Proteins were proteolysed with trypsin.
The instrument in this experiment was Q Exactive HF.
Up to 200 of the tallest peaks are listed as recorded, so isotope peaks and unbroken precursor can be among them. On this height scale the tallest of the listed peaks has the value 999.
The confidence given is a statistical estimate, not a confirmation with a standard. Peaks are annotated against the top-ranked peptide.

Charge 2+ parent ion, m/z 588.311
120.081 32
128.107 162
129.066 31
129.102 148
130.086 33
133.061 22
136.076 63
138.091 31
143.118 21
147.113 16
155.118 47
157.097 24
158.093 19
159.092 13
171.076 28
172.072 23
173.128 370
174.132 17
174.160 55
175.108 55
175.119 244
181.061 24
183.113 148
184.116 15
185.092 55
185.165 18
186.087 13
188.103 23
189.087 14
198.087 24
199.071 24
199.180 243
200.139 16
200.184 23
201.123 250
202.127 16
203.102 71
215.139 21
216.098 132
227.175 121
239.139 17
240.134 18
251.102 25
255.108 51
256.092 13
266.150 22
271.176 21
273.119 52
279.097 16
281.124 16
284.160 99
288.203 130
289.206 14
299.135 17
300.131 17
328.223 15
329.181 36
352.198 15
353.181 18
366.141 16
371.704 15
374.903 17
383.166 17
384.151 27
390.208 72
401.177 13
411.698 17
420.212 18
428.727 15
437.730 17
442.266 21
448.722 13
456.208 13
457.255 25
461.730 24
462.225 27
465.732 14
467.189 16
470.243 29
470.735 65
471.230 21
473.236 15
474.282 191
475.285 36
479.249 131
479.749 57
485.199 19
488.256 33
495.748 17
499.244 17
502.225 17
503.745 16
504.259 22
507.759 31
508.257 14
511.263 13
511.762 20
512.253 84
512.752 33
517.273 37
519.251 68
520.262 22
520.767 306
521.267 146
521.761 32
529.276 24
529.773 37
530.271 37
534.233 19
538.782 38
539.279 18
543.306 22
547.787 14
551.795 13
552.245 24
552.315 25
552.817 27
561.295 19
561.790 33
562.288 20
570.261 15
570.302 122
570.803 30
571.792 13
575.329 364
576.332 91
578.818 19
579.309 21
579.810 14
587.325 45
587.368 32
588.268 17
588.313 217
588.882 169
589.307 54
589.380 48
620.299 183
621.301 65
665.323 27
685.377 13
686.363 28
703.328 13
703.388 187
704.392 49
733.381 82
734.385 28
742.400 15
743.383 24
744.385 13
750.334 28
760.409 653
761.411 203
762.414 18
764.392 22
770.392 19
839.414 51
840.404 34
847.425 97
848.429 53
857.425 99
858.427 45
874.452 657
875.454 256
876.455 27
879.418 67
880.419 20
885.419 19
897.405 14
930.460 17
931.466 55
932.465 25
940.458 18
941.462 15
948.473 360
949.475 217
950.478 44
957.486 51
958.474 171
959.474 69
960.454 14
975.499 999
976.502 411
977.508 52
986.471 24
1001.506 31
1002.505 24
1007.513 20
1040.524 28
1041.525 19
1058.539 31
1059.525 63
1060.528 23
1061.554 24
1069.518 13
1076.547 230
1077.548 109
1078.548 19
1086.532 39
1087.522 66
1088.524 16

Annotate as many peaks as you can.
y1 at 175.119, y2 at 288.203, y3 at 474.282, y4 at 575.329, y5 at 703.388, y5^2 at 352.198, y6 at 760.409, y7 at 874.452, y7^2 at 437.730, y8 at 975.499, y8^2 at 488.256, y9 at 1076.547, y9^2 at 538.782, b2 at 201.123, b5 at 473.236, b9 at 1001.506, y1-NH3 at 158.093, y2-NH3 at 271.176, y3-NH3 at 457.255, y5-H2O at 685.377, y5-NH3 at 686.363, y6-H2O at 742.400, y6-NH3 at 743.383, y6-H2O^2 at 371.704, y7-NH3 at 857.425, y7-H2O^2 at 428.727, y8-H2O at 957.486, y8-NH3 at 958.474, y8-H2O^2 at 479.249, y9-H2O at 1058.539, y9-NH3 at 1059.525, y9-H2O^2 at 529.773, b2-H2O at 183.113, b3-H2O at 284.160, b5-NH3 at 456.208, a2 at 173.128, precursor-H2O^2 at 579.309, precursor^2 at 588.313, internal-NG at 172.072, internal-TT-CO at 175.108, internal-TT-H2O at 185.092, internal-GQ at 186.087, internal-TN-CO at 188.103, internal-TN-H2O at 198.087, internal-TT at 203.102, internal-TN at 216.098, internal-TNG-H2O at 255.108, internal-TNG at 273.119, internal-NGQ at 300.131, internal-TNGQ at 401.177, internal-QTWL at 529.276, imm(W) at 159.092, a2+i at 174.132, b2-H2O+i at 184.116, b2+i at 202.127, y2+i at 289.206, y3+i at 475.285, y8-H2O^2+i at 479.749, y9-H2O^2+i at 530.271, y9^2+i at 539.279, y4+i at 576.332, precursor-H2O^2+i at 579.810, y5+i at 704.392, y6-NH3+i at 744.385, y6+i at 761.411, y6+2i at 762.414, y7-NH3+i at 858.427, y7+i at 875.454, y7+2i at 876.455, y8-NH3+i at 959.474, y8+i at 976.502, y8+2i at 977.508, b9+i at 1002.505, y9-NH3+i at 1060.528, y9+i at 1077.548, y9+2i at 1078.548

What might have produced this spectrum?
VTTNGQTWLR (confident)